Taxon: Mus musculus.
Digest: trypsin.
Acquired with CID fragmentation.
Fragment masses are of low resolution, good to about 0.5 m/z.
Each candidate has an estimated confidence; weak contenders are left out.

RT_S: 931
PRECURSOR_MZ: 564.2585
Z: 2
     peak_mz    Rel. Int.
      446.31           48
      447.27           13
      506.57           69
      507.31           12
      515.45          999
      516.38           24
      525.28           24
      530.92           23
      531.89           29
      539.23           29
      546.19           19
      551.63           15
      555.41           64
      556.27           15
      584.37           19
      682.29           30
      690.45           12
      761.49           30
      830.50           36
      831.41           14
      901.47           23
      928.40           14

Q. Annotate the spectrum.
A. {"515.45": "precursor-H3PO4(2+)", "555.41": "precursor-H2O(2+)", "446.31": "y4", "830.50": "y8-H3PO4", "761.49": "y7", "682.29": "b6", "539.23": "a5", "901.47": "y9-H3PO4", "584.37": "b6-H3PO4", "831.41": "y8-H3PO4 isotope", "447.27": "y4 isotope"}

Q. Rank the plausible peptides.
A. KAS(+79.97)AEDLSAR (very high)